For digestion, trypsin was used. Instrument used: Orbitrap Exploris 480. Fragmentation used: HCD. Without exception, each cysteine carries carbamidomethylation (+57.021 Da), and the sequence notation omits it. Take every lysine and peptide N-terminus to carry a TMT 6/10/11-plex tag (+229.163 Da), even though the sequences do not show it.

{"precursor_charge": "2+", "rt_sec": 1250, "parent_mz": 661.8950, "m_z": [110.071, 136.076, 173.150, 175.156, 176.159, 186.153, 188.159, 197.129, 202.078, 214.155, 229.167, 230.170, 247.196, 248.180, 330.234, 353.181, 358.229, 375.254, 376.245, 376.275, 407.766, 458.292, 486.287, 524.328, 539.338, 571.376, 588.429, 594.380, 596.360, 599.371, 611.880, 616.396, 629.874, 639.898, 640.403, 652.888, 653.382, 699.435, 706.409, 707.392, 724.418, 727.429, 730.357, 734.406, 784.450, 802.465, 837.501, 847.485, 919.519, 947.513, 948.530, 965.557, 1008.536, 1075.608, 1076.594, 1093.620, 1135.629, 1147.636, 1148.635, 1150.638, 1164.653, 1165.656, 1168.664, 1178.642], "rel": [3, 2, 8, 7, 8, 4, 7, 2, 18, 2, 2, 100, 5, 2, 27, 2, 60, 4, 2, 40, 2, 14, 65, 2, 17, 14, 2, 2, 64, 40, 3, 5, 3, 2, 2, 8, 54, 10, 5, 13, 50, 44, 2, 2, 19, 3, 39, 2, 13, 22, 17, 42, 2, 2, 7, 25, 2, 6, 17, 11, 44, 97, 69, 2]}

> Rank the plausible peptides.
QQLQGYK - 0.99

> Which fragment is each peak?
136.076 → immonium Y
230.170 → tag ion
330.234 → a1
358.229 → b1
376.275 → y1
458.292 → a2
486.287 → b2
539.338 → y2
571.376 → a3
596.360 → y3
599.371 → b3
652.888 → p-H2O^2
653.382 → p-NH3^2
699.435 → a4
706.409 → y4-H2O
707.392 → y4-NH3
724.418 → y4
727.429 → b4
784.450 → b5
837.501 → y5
919.519 → a6
947.513 → b6
948.530 → y6-NH3
965.557 → y6

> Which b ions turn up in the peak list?
b1, b2, b3, b4, b5 and b6.

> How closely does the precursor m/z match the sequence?
From the calculated m/z, 661.8953, an error of -0.4 ppm follows.